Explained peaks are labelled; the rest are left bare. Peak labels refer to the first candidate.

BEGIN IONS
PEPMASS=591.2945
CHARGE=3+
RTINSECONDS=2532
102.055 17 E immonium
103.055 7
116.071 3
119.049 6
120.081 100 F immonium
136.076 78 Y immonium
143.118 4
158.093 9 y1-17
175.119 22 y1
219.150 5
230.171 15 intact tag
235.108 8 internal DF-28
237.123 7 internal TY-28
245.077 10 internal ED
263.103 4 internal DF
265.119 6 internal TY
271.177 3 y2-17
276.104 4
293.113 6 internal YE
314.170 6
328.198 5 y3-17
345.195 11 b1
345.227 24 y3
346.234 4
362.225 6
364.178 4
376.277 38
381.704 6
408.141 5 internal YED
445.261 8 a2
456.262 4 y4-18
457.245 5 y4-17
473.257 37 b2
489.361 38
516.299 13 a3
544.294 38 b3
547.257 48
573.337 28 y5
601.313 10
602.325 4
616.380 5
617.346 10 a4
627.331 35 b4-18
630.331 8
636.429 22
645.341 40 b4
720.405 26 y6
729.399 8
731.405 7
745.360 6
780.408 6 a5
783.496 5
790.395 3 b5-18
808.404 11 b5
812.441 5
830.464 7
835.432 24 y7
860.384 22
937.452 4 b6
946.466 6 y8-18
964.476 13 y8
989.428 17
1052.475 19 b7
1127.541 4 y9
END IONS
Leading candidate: (tmt)-DQATYEDFVEGLR, probability 99%
PTMs: a TMT 6/10/11-plex tag on the N-terminus | Theoretical neutral mass: 1770.8627 Da | Precursor mass error: -0.6 ppm | Share of listed intensity explained: 69% | Bond coverage: 10 of 12 | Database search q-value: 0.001 | Source protein: Myosin light chain 1/3, skeletal muscle isoform (MYL1, P05976) | Protein positions: 125-137 | Organism: Homo sapiens | Precursor neutral mass: 1770.862 Da

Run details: The sample is from Homo sapiens. Sample details: run type: fraction series; material: synovial tissue; mixed groups: rheumatoid arthritis pools and osteoarthritis pools; extract: high pH reversed-phase peptide fraction. The proteins underwent trypsin digestion. Fragment spectra were generated by HCD and measured on Q Exactive.